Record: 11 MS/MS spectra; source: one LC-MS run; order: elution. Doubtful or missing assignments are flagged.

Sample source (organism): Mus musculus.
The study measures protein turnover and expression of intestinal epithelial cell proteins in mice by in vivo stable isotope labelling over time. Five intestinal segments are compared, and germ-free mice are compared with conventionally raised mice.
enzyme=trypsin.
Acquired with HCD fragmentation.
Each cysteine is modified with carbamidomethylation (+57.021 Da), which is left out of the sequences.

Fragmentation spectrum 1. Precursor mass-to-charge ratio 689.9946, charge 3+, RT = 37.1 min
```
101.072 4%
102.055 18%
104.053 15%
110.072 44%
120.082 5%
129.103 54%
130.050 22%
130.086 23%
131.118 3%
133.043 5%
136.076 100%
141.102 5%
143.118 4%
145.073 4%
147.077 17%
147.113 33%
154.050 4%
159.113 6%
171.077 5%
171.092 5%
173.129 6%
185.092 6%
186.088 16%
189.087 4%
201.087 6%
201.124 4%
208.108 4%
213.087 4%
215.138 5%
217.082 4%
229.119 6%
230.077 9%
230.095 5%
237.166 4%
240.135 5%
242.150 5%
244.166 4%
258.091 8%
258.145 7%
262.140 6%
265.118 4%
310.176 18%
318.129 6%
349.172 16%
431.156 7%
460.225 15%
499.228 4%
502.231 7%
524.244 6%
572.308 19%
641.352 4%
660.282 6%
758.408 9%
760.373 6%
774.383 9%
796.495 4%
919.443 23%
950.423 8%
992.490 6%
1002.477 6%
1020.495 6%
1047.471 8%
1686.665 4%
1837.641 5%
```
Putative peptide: HYRAIYDTPCIQAESDK at M+1, 0.99
Mods: only the fixed ones; Elemental formula: C89H135N25O30S; Source protein: 26S proteasome non-ATPase regulatory subunit 12 (Psmd12, Q9D8W5)
Identified fragments: [(147.113, "y1"), (262.140, "y2"), (349.172, "y3"), (950.423, "y8"), (1047.471, "y9"), (524.244, "y9 2+"), (229.119, "b3 2+"), (641.352, "b5"), (919.443, "b7"), (460.225, "b7 2+"), (1020.495, "b8"), (129.103, "y1-H2O"), (130.086, "y1-NH3"), (660.282, "y6-NH3"), (1002.477, "b8-H2O"), (502.231, "b8-NH3 2+"), (992.490, "a8"), (189.087, "internal DT-CO"), (201.087, "internal AE"), (217.082, "internal DT"), (230.095, "internal PC-CO"), (242.150, "internal IQ"), (258.091, "internal PC"), (101.072, "Q immonium"), (102.055, "E immonium"), (110.072, "H immonium"), (133.043, "C(cam) immonium"), (136.076, "Y immonium")]

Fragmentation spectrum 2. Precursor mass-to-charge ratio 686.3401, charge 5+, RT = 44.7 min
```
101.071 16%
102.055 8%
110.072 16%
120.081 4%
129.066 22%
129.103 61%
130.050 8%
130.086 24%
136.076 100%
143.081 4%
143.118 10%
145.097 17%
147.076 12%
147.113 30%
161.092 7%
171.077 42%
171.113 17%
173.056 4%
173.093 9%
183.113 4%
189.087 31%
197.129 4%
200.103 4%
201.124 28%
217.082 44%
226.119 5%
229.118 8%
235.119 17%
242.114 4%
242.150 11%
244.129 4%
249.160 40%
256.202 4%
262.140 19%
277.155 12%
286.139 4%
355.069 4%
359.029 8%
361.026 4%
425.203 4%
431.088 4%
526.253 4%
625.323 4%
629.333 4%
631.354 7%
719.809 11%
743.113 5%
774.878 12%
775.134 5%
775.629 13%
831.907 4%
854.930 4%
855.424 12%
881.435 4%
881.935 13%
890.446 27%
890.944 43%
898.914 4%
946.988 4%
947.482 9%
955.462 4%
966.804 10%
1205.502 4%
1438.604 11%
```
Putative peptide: TDLGAATGSKRPTCVIMVKPHEEYQETYDK at M+3, 0.90
Mods: only the fixed ones; Elemental formula: C147H234N40O50S2; Source protein: H/ACA ribonucleoprotein complex subunit 2 (Nhp2, Q9CRB2)
Identified fragments: [(147.113, "y1"), (262.140, "y2"), (425.203, "y3"), (526.253, "y4"), (1438.604, "y11"), (719.809, "y11 2+"), (898.914, "y14 2+"), (955.462, "y15 2+"), (217.082, "b2"), (881.435, "b24 3+"), (129.103, "y1-H2O"), (130.086, "y1-NH3"), (244.129, "y2-H2O"), (189.087, "a2"), (200.103, "internal GAA"), (242.150, "internal LGA"), (286.139, "internal DLG"), (101.071, "Q immonium"), (102.055, "E immonium"), (110.072, "H immonium"), (136.076, "Y immonium")]

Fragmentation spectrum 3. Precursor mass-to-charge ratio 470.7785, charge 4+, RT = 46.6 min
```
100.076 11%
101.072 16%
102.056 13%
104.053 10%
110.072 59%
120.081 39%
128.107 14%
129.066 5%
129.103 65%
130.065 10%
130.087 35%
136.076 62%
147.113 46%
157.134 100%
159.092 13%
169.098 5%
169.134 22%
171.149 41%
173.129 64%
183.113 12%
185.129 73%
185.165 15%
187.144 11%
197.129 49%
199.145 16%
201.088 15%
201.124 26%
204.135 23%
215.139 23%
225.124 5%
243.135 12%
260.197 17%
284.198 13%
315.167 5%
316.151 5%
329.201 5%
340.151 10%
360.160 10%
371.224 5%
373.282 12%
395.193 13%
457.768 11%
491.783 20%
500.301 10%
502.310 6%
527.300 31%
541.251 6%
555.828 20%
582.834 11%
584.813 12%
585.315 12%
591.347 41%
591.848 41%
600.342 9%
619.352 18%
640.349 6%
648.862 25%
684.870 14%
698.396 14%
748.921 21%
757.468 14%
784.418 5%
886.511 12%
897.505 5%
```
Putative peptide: ALVVTVDAPVLGNRRGNK at M+1, 0.90
Mods: none; Elemental formula: C81H143N27O24; Source protein: 2-Hydroxyacid oxidase 2 (Hao2, Q9NYQ2)
Identified fragments: [(147.113, "y1"), (457.768, "y8 2+"), (555.828, "y10 2+"), (591.347, "y11 2+"), (648.862, "y12 2+"), (748.921, "y14 2+"), (185.129, "b2"), (284.198, "b3"), (129.103, "y1-H2O"), (130.087, "y1-NH3"), (784.418, "y7-NH3"), (897.505, "y8-NH3"), (582.834, "y11-NH3 2+"), (640.349, "y12-NH3 2+"), (157.134, "a2"), (316.151, "internal TVD"), (591.848, "y11 2+ 13C")]

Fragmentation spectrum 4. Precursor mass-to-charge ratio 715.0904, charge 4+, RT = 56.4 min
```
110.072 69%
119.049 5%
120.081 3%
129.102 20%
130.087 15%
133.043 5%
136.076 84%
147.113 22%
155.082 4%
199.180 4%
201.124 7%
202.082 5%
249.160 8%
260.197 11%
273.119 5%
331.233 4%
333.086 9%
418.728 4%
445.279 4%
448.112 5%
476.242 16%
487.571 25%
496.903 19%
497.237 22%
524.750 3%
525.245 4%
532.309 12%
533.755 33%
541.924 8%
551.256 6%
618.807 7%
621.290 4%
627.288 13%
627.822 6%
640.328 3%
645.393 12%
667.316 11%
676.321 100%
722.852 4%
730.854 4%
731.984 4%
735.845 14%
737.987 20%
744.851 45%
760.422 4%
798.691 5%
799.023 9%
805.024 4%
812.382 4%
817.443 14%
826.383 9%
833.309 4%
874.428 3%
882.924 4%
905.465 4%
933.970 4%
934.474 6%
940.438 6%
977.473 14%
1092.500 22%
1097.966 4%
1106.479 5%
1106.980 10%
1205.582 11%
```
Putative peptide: ESIRRGHDDLGDHYLDCGDLSNALK at M+1, 0.99
Mods: only the fixed ones; Elemental formula: C118H186N38O43S; Source protein: COP9 signalosome complex subunit 1 (Gps1, Q99LD4)
Identified fragments: [(147.113, "y1"), (260.197, "y2"), (331.233, "y3"), (445.279, "y4"), (532.309, "y5"), (645.393, "y6"), (760.422, "y7"), (817.443, "y8"), (977.473, "y9"), (1092.500, "y10"), (1205.582, "y11"), (418.728, "b7 2+"), (476.242, "b8 2+"), (533.755, "b9 2+"), (618.807, "b11 2+"), (676.321, "b12 2+"), (744.851, "b13 2+"), (496.903, "b13 3+"), (826.383, "b14 2+"), (551.256, "b14 3+"), (882.924, "b15 2+"), (940.438, "b16 2+"), (627.288, "b16 3+"), (1106.479, "b19 2+"), (737.987, "b19 3+"), (129.102, "y1-H2O"), (130.087, "y1-NH3"), (524.750, "b9-H2O 2+"), (525.245, "b9-NH3 2+"), (667.316, "b12-H2O 2+"), (735.845, "b13-H2O 2+"), (1097.966, "b19-NH3 2+"), (201.124, "internal SI"), (202.082, "internal SN"), (273.119, "internal SNA"), (333.086, "internal DCG"), (448.112, "internal DCGD"), (110.072, "H immonium"), (133.043, "C(cam) immonium"), (136.076, "Y immonium"), (497.237, "b13 3+ 13C"), (1106.980, "b19 2+ 13C")]

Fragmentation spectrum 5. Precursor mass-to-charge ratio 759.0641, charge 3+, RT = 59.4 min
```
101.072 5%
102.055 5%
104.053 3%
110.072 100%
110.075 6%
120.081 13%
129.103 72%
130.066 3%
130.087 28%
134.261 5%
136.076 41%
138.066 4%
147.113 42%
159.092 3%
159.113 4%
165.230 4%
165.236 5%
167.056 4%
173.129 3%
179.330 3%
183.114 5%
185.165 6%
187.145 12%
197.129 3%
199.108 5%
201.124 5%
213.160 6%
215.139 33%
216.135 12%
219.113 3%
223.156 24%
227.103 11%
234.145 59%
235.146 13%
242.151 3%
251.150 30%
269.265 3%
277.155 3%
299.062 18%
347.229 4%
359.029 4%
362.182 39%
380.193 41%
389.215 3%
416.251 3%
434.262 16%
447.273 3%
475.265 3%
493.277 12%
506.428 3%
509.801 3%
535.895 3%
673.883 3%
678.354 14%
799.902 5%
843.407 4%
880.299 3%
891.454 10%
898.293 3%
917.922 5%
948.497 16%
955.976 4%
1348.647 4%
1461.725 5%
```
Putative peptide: ELHLQENNIRTITYDSLSK at M+1, 0.90
Mods: none; Elemental formula: C98H160N28O34; Source protein: Leucine-rich repeat transmembrane protein FLRT3 (Flrt3, Q8BGT1)
Identified fragments: [(147.113, "y1"), (234.145, "y2"), (347.229, "y3"), (434.262, "y4"), (891.454, "y15 2+"), (380.193, "b3"), (493.277, "b4"), (129.103, "y1-H2O"), (130.087, "y1-NH3"), (216.135, "y2-H2O"), (416.251, "y4-H2O"), (362.182, "b3-H2O"), (475.265, "b4-H2O"), (102.055, "a1"), (215.139, "a2"), (173.129, "internal SL-CO"), (183.114, "internal SL-H2O"), (201.124, "internal SL"), (223.156, "internal LH-CO"), (242.151, "internal LQ"), (251.150, "internal LH"), (101.072, "Q immonium"), (110.072, "H immonium"), (136.076, "Y immonium")]

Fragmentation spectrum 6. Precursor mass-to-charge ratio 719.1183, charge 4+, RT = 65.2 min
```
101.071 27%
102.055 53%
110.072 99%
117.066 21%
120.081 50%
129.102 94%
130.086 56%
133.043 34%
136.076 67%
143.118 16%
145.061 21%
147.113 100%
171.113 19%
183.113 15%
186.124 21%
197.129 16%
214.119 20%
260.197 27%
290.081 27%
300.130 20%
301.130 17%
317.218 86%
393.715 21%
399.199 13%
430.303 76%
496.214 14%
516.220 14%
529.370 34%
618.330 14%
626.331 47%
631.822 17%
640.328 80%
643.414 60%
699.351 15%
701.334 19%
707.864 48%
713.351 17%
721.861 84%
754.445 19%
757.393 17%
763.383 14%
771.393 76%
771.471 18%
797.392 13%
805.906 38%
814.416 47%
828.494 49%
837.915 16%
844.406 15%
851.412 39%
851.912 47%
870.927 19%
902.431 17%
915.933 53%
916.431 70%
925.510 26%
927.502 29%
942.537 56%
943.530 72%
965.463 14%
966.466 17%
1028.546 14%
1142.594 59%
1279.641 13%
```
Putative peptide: GSSAARNGLLTNHYVCEVNGQNVIGLK at M+2, 0.95 / GSSAARNGLLTNHYVCEVN(+0.98)GQNVIGLK at M+1, 0.05
The extra dalton could be deamidation or an isotope peak.
Mods: only the fixed ones; Elemental formula: C121H199N39O40S; Source protein: Syntenin-2 (Sdcbp2, Q99JZ0)
Identified fragments for the first candidate: [(147.113, "y1"), (260.197, "y2"), (317.218, "y3"), (430.303, "y4"), (529.370, "y5"), (643.414, "y6"), (771.471, "y7"), (828.494, "y8"), (942.537, "y9"), (145.061, "b2"), (701.334, "b8"), (814.416, "b9"), (927.502, "b10"), (1028.546, "b11"), (1142.594, "b12"), (1279.641, "b13"), (640.328, "b13 2+"), (721.861, "b14 2+"), (771.393, "b15 2+"), (851.412, "b16 2+"), (915.933, "b17 2+"), (965.463, "b18 2+"), (129.102, "y1-H2O"), (130.086, "y1-NH3"), (754.445, "y7-NH3"), (925.510, "y9-NH3"), (797.392, "b9-NH3"), (399.199, "b9-NH3 2+"), (713.351, "b14-NH3 2+"), (117.066, "a2"), (143.118, "internal GL-CO"), (171.113, "internal GL"), (186.124, "internal VN-CO"), (214.119, "internal VN"), (290.081, "internal CE"), (300.130, "internal NGQ"), (301.130, "internal HY"), (516.220, "internal TNHY"), (101.071, "Q immonium"), (102.055, "E immonium"), (110.072, "H immonium"), (133.043, "C(cam) immonium"), (136.076, "Y immonium"), (851.912, "b16 2+ 13C"), (916.431, "b17 2+ 13C")]

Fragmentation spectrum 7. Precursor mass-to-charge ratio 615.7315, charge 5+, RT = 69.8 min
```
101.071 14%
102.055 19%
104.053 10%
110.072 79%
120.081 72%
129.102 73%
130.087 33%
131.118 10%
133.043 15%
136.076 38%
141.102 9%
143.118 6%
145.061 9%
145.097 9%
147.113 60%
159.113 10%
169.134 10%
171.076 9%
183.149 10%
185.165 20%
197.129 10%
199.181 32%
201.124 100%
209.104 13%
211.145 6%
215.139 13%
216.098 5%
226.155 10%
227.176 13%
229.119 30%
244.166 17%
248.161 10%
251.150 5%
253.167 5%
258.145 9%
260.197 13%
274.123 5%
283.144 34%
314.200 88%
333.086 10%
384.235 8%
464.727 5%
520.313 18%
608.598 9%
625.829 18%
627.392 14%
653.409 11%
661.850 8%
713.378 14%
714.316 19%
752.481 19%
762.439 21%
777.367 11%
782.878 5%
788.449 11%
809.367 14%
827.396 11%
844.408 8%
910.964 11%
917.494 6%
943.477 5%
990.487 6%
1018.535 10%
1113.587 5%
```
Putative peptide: DLASRKPLVLCGDLNVAHEEIDLRNPK at M+2, 0.85
Mods: only the fixed ones; Elemental formula: C132H222N40O42S; Source protein: DNA repair nuclease/redox regulator APEX1 (Apex1, P28352)
Identified fragments: [(147.113, "y1"), (244.166, "y2"), (627.392, "y5"), (314.200, "y5 2+"), (1113.587, "y9"), (625.829, "y10 2+"), (990.487, "y17 2+"), (229.119, "b2"), (713.378, "b13 2+"), (129.102, "y1-H2O"), (130.087, "y1-NH3"), (226.155, "y2-H2O"), (201.124, "a2"), (333.086, "internal CGD"), (384.235, "internal LRN"), (102.055, "E immonium"), (110.072, "H immonium"), (133.043, "C(cam) immonium")]

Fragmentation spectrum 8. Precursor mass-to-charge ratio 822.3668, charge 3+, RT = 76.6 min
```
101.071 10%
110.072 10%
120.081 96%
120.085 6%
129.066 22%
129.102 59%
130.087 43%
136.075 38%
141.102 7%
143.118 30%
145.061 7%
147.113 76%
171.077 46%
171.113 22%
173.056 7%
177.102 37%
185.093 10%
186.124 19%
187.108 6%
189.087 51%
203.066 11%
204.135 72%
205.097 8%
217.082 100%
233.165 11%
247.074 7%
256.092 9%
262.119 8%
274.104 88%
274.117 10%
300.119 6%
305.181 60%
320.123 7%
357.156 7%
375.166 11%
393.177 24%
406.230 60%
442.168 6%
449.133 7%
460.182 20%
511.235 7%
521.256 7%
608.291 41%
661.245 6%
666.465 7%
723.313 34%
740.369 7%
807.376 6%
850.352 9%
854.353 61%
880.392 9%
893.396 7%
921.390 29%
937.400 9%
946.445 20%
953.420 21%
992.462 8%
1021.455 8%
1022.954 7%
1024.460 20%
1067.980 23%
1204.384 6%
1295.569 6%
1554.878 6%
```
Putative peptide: TDGFGIDTCRSMVAVMDSDTTGK at M+1, 0.99
Mods: only the fixed ones; Elemental formula: C99H162N28O39S3; Source protein: Calpain small subunit 1 (Capns1, O88456)
Identified fragments: [(147.113, "y1"), (204.135, "y2"), (305.181, "y3"), (406.230, "y4"), (521.256, "y5"), (608.291, "y6"), (723.313, "y7"), (854.353, "y8"), (953.420, "y9"), (1024.460, "y10"), (937.400, "y17 2+"), (217.082, "b2"), (274.104, "b3"), (129.102, "y1-H2O"), (130.087, "y1-NH3"), (186.124, "y2-H2O"), (187.108, "y2-NH3"), (256.092, "b3-H2O"), (460.182, "b5-H2O"), (189.087, "a2"), (143.118, "internal GI-CO"), (145.061, "internal DG-CO"), (171.113, "internal GI"), (173.056, "internal DG"), (177.102, "internal GF-CO"), (203.066, "internal DS"), (205.097, "internal GF"), (247.074, "internal MD"), (262.119, "internal GFG"), (320.123, "internal DGF"), (449.133, "internal MDSD"), (120.081, "F immonium")]

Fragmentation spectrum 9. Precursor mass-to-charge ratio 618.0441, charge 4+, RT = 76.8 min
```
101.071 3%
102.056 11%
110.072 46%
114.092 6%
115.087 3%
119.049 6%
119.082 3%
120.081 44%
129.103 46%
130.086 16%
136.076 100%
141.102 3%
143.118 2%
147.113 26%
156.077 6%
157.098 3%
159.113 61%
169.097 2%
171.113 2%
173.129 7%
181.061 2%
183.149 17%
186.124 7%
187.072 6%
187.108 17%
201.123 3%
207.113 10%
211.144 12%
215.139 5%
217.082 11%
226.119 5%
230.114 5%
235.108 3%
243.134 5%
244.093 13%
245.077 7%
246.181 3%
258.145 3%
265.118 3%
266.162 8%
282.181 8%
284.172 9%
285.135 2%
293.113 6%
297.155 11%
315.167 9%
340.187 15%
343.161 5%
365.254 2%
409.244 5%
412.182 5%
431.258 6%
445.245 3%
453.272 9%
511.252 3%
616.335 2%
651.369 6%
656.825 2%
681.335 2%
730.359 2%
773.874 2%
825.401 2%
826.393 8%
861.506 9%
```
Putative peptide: SVADGVYETSFFVNRDYSFHK at M+1, 0.90
Mods: none; Elemental formula: C113H158N28O35; Source protein: H-2 class II histocompatibility antigen, A-B alpha chain (H2-Aa, P14434)
Identified fragments: [(147.113, "y1"), (284.172, "y2"), (681.335, "y5"), (656.825, "y10 2+"), (730.359, "y11 2+"), (773.874, "y12 2+"), (187.108, "b2"), (258.145, "b3"), (129.103, "y1-H2O"), (130.086, "y1-NH3"), (266.162, "y2-H2O"), (169.097, "b2-H2O"), (412.182, "b5-H2O"), (511.252, "b6-H2O"), (159.113, "a2"), (143.118, "internal VA-CO"), (157.098, "internal GV"), (171.113, "internal VA"), (187.072, "internal AD"), (207.113, "internal SF-CO"), (235.108, "internal SF"), (244.093, "internal ADG"), (265.118, "internal YE-CO"), (285.135, "internal FH"), (293.113, "internal YE"), (343.161, "internal VADG"), (102.056, "E immonium"), (110.072, "H immonium"), (120.081, "F immonium"), (136.076, "Y immonium")]

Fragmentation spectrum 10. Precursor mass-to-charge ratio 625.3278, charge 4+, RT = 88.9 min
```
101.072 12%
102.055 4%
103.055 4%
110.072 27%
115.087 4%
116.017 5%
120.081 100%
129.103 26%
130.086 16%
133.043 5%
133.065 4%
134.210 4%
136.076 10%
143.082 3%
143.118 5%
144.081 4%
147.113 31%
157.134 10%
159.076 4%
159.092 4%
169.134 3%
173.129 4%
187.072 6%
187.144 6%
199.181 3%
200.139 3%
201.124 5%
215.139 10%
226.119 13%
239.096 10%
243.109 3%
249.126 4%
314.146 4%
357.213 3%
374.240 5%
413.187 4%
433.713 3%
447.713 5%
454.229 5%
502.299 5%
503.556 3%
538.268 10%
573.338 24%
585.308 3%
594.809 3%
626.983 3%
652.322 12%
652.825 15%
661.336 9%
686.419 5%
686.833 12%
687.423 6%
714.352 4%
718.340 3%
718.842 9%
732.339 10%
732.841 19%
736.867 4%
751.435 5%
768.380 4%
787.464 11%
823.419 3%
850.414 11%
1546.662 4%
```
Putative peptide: ADLEQRHPQLDCVFTLAQNLK at M+2, 0.90
Mods: only the fixed ones; Elemental formula: C108H174N32O34S; Source protein: Utrophin (Utrn, E9Q6R7)
Identified fragments: [(147.113, "y1"), (374.240, "y3"), (502.299, "y4"), (573.338, "y5"), (686.419, "y6"), (787.464, "y7"), (187.072, "b2"), (850.414, "b7"), (538.268, "b9 2+"), (594.809, "b10 2+"), (652.322, "b11 2+"), (732.339, "b12 2+"), (129.103, "y1-H2O"), (130.086, "y1-NH3"), (357.213, "y3-NH3"), (159.076, "a2"), (187.144, "internal TL-CO"), (215.139, "internal TL"), (226.119, "internal PQ"), (243.109, "internal QN"), (249.126, "internal FT"), (314.146, "internal AQN"), (454.229, "internal PQLD"), (101.072, "Q immonium"), (102.055, "E immonium"), (110.072, "H immonium"), (120.081, "F immonium"), (133.043, "C(cam) immonium"), (652.825, "b11 2+ 13C"), (687.423, "y6 13C"), (732.841, "b12 2+ 13C")]

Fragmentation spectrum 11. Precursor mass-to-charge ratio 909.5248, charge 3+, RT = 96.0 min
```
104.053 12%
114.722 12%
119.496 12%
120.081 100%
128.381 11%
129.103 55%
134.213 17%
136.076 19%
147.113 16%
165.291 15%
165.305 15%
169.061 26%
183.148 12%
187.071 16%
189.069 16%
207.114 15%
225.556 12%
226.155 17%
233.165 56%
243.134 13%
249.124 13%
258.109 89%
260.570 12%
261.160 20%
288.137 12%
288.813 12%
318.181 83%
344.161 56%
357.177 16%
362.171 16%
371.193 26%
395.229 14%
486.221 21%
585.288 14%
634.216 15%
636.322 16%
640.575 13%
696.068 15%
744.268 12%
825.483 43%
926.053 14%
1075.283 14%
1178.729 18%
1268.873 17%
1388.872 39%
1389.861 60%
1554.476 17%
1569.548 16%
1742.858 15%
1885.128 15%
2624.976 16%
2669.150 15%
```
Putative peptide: LFGMVLGSAPYTVPLPKKPVQSGPLK at M+2, 0.60
Identified fragments: [(147.113, "y1"), (825.483, "y8"), (1178.729, "y11"), (1388.872, "y13"), (261.160, "b2"), (318.181, "b3"), (129.103, "y1-H2O"), (233.165, "a2"), (288.137, "internal GMV"), (344.161, "internal PYT-H2O"), (362.171, "internal PYT"), (104.053, "M immonium"), (120.081, "F immonium"), (136.076, "Y immonium")]